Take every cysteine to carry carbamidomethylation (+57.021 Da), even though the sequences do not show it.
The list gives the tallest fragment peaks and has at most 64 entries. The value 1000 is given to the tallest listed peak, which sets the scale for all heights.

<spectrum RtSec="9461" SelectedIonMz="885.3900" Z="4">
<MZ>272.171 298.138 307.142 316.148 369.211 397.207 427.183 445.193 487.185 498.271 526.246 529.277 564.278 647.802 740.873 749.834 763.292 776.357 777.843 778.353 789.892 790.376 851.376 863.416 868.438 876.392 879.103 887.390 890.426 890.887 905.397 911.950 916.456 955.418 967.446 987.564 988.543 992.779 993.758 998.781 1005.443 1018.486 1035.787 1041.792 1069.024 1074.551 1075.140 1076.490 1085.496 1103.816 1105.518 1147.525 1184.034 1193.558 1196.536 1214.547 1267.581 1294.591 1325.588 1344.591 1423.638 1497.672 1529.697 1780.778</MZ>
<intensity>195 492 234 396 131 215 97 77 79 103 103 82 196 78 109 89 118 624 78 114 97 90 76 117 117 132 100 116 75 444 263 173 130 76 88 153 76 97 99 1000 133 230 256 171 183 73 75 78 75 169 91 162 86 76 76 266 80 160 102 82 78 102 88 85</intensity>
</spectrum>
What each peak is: 307.14 y(2), 564.28 y(4), 776.36 y(6), 905.40 y(7), 1018.49 y(8), 1147.53 y(9), 1294.59 y(10), 647.80 y(10)++, 1423.64 y(11), 777.84 y(12)++, 1780.78 y(14), 890.89 y(14)++, 955.42 y(15)++, 1184.03 y(19)++, 1075.14 y(27)+++, 316.15 b(3), 887.39 y(7)-H2O, 298.14 b(3)-H2O, 397.21 b(4)-H2O, 526.25 b(5)-H2O, 749.83 b(14)-H2O++, 445.19 int ESVE, 487.19 int EPEM, 763.29 int PEMEFE
Likeliest peptide: VESVEPSEN(deam)EASKELEPEMEFEIEPDKECK, moderate, 80% or VESVEPSENEASKELEPEMEFEIEPDKECK picked at isotope +1, very low, 10%
Protein match: Pinin (PNN, Q9H307)
Location: 411-440
Organism: Homo sapiens
Precursor neutral mass: 3537.531 Da

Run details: The biological source of the sample is Homo sapiens. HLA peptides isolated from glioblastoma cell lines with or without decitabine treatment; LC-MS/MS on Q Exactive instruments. The sample: material: glioblastoma cell line cells. Note that fragmentation was by HCD.